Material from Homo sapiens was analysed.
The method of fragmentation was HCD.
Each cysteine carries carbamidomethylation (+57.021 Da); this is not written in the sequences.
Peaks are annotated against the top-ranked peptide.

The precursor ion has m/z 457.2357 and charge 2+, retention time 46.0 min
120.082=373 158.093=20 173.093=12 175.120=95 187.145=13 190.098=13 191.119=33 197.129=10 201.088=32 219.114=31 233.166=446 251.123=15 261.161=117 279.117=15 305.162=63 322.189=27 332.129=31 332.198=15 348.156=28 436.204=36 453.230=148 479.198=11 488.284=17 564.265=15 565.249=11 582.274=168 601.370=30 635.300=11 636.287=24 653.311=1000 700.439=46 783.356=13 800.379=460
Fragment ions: 175.12: y1, 322.19: y2, 453.23: y3, 582.27: y4, 653.31: y5, 800.38: y6, 261.16: b2, 332.20: b3, 158.09: y1-NH3, 305.16: y2-NH3, 436.20: y3-NH3, 564.27: y4-H2O, 565.25: y4-NH3, 635.30: y5-H2O, 636.29: y5-NH3, 783.36: y6-NH3, 233.17: a2, 173.09: internal AE-CO, 191.12: internal FA-CO, 201.09: internal AE, 219.11: internal FA, 251.12: internal MF-CO, 279.12: internal MF, 332.13: internal AEM, 348.16: internal FAE, 479.20: internal FAEM, 120.08: imm(F)
Candidate: IFAEMFR, probability 90%; alternatively LFAEMFR, probability 10%
I/L variants: identical fragment masses.
Elemental formula: C43H64N10O10S; Monoisotopic mass: 912.4528 Da; Error: +4.5 ppm; Explained intensity: 96%; Backbone bonds with an ion: 6 of 6; Measured neutral mass: 912.457 Da